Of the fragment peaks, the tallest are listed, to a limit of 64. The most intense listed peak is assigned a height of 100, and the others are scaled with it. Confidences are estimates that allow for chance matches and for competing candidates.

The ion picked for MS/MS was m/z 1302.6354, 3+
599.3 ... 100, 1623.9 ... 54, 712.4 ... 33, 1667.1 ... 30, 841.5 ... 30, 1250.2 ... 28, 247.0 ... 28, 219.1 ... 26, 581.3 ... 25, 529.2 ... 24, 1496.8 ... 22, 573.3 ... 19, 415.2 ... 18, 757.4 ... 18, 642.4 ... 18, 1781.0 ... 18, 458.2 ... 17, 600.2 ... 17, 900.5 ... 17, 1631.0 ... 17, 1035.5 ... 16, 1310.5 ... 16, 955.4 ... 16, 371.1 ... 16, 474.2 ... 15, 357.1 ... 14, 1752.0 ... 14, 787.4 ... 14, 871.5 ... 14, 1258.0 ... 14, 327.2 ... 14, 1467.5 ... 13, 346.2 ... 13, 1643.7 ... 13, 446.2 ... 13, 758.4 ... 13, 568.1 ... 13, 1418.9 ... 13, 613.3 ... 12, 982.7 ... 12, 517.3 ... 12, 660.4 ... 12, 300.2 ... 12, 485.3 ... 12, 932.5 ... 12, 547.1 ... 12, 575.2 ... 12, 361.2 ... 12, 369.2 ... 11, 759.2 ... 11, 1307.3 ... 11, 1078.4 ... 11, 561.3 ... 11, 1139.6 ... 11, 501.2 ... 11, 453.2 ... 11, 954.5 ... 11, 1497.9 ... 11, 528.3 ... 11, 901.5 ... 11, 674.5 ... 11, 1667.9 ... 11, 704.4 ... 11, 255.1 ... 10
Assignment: VFVGGLSPDTSEEQIK[Label:13C(6)15N(2)]EYFGAFGEIENIELPMDTK[Label:13C(6)15N(2)] (90%)
Molecular formula: C163[13C]12H265N35[15N]4O59S | Monoisotopic mass: 3904.8940 Da | Precursor mass error: -2.5 ppm | Backbone bonds with an ion: 12 of 34 | From protein: Heterogeneous nuclear ribonucleoprotein D-like (HNRNPDL, O14979) | Location: 235-269 | Species: Homo sapiens
Interpreted peaks: a(2) (219.1), b(2) (247.0), y(5)^2+ (300.2), b(3) (346.2), y(3) (371.1), y(4)-NH3 (485.3), b(6) (573.3), y(5)-H2O (581.3), y(5) (599.3), y(5) iso1 (600.2), b(7)-H2O (642.4), b(7) (660.4), y(6) (712.4), b(8) (757.4), y(7) (841.5), y(8) (954.5), b(10)-H2O (955.4), y(25)^2+ or b(27)-H2O^2+ (1467.5), y(13) (1496.8), y(13) iso1 (1497.9), y(28)^2+ (1623.9), y(14) (1643.7), y(32)^2+ (1781.0)

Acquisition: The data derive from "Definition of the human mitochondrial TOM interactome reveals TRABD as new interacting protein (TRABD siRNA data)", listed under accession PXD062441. Organism of origin: Homo sapiens. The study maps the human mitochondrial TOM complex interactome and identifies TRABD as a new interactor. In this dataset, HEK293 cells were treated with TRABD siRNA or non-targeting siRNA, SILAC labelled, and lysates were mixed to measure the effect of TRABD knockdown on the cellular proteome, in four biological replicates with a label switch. Conditions of this sample: strain: HEK293 Flp-In T-REx; material: whole cell lysate; medium: SILAC DMEM high glucose with 10% dialyzed FBS; time: 72 h after siRNA transfection; silac mix: TRABD siRNA versus non-targeting siRNA. The proteins were cleaved with trypsin. Spectra were acquired by HCD fragmentation; the instrument was Orbitrap Ascend. Fragment tolerance: 0.5 m/z.